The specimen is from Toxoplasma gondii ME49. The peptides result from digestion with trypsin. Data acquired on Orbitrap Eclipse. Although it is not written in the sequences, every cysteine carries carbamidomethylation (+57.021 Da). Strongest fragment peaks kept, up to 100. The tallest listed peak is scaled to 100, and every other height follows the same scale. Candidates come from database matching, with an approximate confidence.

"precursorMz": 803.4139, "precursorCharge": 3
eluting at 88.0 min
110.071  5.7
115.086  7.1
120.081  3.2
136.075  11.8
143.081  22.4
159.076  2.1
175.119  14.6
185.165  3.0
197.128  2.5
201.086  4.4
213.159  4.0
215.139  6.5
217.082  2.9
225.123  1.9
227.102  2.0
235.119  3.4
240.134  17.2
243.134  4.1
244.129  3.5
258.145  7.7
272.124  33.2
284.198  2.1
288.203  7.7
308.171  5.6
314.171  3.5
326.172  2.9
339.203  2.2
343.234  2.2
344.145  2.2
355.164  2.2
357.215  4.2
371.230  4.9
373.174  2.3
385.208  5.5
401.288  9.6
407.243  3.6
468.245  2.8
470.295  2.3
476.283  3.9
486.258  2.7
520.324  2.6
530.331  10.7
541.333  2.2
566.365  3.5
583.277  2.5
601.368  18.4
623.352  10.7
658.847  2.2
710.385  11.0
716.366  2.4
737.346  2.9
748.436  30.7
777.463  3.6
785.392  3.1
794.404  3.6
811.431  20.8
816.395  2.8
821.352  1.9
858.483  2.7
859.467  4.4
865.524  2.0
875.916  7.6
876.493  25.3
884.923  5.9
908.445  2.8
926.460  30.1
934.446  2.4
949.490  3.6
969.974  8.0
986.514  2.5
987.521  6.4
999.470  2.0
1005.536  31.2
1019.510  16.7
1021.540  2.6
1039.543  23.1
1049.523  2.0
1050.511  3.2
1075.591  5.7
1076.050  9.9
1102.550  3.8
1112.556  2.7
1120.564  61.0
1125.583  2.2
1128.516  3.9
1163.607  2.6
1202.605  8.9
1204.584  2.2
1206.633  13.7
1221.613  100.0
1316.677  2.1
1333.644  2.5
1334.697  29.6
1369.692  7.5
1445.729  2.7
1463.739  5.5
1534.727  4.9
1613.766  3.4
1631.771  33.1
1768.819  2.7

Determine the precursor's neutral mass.
With 1.00728 as the proton mass, (m/z − 1.00728) × 3 = 2407.220 Da.

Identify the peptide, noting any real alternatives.
ASVLVAVHPSNMYLDTSFSTLR
Certainty: 0.99
Could also be: none close

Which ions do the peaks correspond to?
175.119 y1
288.203 y2
476.283 y4
623.352 y5
710.385 y6
811.431 y7
926.460 y8
1039.543 y9
1202.605 y10
1333.644 y11
1534.727 y13
1631.771 y14
816.395 y14^2
1768.819 y15
884.923 y15^2
934.446 y16^2
969.974 y17^2
1019.510 y18^2
1076.050 y19^2
1125.583 y20^2
159.076 b2
258.145 b3
371.230 b4
470.295 b5
541.333 b6
777.463 b8
1075.591 b11
1206.633 b12
1369.692 b13
794.404 y7-NH3
908.445 y8-H2O
1021.540 y9-H2O
1613.766 y14-H2O
875.916 y15-H2O^2
240.134 b3-H2O
343.234 a4
284.198 internal LVA
308.171 internal AVH
407.243 internal VAVH
110.071 imm H
120.081 imm F
136.075 imm Y
Likely interfering peptide: AAELTDEQFAELLR, charge 2, m/z 803.41; its peaks: b2 143.081, b3 272.124, b4 385.208, y3 401.288, b5 486.258, y4 530.331, y5 601.368, y6 748.436, y7 876.493, y8 1005.536, y9 1120.564, y10 1221.613, y11 1334.697, y12 1463.739